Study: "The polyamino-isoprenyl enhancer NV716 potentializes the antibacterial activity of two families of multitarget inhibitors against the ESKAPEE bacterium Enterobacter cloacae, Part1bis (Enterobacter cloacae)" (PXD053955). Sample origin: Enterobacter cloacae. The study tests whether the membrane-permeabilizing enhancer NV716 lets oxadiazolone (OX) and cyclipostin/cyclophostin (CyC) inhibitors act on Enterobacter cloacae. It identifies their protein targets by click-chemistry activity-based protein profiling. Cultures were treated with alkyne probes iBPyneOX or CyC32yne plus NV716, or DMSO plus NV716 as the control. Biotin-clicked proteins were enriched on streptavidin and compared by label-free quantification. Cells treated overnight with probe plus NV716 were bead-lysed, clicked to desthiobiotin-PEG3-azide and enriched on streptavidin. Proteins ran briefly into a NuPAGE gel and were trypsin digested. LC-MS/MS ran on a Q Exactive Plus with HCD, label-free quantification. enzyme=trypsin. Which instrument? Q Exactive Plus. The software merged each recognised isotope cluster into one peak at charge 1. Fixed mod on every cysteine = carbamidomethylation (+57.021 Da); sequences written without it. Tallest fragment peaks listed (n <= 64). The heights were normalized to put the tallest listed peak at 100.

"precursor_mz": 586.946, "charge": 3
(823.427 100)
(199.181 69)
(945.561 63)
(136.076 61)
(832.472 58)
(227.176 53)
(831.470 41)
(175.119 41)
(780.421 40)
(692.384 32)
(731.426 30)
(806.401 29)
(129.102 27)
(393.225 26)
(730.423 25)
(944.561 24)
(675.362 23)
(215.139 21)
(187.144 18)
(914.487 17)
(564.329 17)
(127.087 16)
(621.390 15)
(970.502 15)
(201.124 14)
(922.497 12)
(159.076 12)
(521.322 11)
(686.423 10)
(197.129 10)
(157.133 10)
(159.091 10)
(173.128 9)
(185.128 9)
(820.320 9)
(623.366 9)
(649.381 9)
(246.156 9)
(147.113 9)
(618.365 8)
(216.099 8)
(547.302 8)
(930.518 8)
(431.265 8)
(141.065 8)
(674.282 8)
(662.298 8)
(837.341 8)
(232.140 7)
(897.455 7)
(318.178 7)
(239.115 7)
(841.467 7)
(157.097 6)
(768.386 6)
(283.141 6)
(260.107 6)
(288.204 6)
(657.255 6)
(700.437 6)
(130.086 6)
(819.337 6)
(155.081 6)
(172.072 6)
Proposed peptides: {"GTGNETNYVMQK(+43.01)FAR": "90%"}
Share of listed intensity explained: 36%
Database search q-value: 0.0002
Order not shown by the fragments: G1-T2, N4-N7
Annotated peaks: 175.119 y1 | 246.156 y2 | 393.225 y3 | 564.329 y4 | 692.384 y5 | 823.427 y6 | 922.497 y7 | 159.076 b2 | 216.099 b3 | 674.282 b7 | 837.341 b8 | 547.302 y4-NH3 | 675.362 y5-NH3 | 806.401 y6-NH3 | 141.065 b2-H2O | 657.255 b7-NH3 | 819.337 b8-H2O | 820.320 b8-NH3 | 136.076 imm Y